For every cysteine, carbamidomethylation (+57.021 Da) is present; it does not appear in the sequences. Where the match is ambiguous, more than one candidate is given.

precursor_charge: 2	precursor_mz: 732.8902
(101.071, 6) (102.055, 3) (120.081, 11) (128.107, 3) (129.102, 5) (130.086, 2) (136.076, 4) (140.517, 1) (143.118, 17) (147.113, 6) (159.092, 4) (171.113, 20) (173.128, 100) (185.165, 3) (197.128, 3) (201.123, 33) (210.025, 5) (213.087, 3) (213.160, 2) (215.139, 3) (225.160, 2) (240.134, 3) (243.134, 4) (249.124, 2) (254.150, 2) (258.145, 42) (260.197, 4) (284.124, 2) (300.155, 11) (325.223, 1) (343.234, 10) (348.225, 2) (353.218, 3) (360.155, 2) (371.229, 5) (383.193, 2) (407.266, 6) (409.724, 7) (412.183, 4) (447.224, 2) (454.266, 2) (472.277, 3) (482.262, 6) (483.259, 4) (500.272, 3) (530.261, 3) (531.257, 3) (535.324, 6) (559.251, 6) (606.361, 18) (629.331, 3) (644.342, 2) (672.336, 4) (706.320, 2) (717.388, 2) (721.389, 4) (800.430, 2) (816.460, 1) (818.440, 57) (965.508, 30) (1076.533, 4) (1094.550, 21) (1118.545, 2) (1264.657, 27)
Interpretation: TVGLEFPDAGAFLK
Match confidence: 99%
Molecular formula: C69H105N15O20
Precursor error: -0.1 ppm
Intensity explained: 88%
Observed mass: 1463.766 Da
Residues whose order the peaks leave open: T1-V2, G10-A11
Peak labels: 173.128 (a2); 818.440 (y8); 258.145 (b3); 201.123 (b2); 965.508 (y9); 1264.657 (y12); 1094.550 (y10); 171.113 (GL internal); 606.361 (y6); 143.118 (GL-CO internal); 300.155 (GLE internal); 120.081 (F immonium); 343.234 (a4); 409.724 (y8++); 559.251 (PDAGAF internal); 535.324 (y5); 482.262 (b5-H2O); 147.113 (y1); 407.266 (y3); 129.102 (y1-H2O); 371.229 (b4); 260.197 (y2); 483.259 (y9++); 721.389 (y7); 1076.533 (y10-H2O); 412.183 (PDAGA internal); 243.134 (LE internal); 353.218 (b4-H2O); 240.134 (b3-H2O); 102.055 (E immonium); 213.087 (PD internal); 215.139 (LE-CO internal); 472.277 (a5); 500.272 (b5); 629.331 (b6-H2O); 360.155 (FPD internal); 130.086 (y1-NH3); 800.430 (y8-H2O); 284.124 (PDA internal); 447.224 (GLEF internal)

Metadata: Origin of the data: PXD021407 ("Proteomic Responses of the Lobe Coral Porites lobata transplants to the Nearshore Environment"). organism=Porites lobata. The sample: material: coral fragment; extract: host S9 post-mitochondrial protein fraction, tryptic digest. Peptides were produced with trypsin as the protease. Measured on Q Exactive (HCD).